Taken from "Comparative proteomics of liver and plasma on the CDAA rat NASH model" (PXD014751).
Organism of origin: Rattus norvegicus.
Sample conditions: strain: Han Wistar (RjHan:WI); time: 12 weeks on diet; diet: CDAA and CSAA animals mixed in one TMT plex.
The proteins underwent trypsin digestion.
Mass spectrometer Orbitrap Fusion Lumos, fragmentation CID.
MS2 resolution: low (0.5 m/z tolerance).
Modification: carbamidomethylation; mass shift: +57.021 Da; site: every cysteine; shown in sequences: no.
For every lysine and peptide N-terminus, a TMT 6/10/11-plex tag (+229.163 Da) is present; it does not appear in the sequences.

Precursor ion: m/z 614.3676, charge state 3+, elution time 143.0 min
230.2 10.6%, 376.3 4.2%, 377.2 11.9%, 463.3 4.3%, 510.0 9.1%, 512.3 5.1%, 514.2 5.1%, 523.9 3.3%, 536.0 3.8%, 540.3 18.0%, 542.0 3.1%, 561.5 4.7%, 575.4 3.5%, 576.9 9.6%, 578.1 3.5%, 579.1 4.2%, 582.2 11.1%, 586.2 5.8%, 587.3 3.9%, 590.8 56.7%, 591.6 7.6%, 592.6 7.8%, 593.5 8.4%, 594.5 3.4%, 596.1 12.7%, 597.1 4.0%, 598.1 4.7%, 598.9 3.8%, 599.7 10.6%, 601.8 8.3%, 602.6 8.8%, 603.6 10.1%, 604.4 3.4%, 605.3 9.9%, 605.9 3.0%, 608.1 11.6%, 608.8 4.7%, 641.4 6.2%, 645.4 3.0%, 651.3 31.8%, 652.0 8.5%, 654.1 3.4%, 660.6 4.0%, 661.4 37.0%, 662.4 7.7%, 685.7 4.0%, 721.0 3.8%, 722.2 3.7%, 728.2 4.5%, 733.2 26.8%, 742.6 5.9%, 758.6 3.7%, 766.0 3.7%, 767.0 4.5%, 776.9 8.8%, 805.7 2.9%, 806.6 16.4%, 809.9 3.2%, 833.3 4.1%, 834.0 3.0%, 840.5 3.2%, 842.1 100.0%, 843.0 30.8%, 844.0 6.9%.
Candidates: {"FYPWKPTSK": "high"}
Mods: only the fixed ones
Calculated monoisotopic mass: 1840.0856 Da
Matched intensity: 33%
Backbone bonds with an ion: 6 of 8
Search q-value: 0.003
Source protein: Beta-mannosidase (Manba, Q4FZV0)
Residues: 857-865
Protein's organism: Rattus norvegicus
Neutral mass: 1840.081 Da
Peptide ends: one end was not made by the enzyme
Order not shown by the fragments: P3-W4, P6-T7
Annotated peaks: 376.3 is y1+, 377.2 is b1+, 463.3 is y2+, 510.0 is y5++, 512.3 is a2+, 540.3 is b2+, 590.8 is b5++, 651.3 is y7++, 661.4 is y4+, 662.4 is y4+ iso1, 733.2 is y8++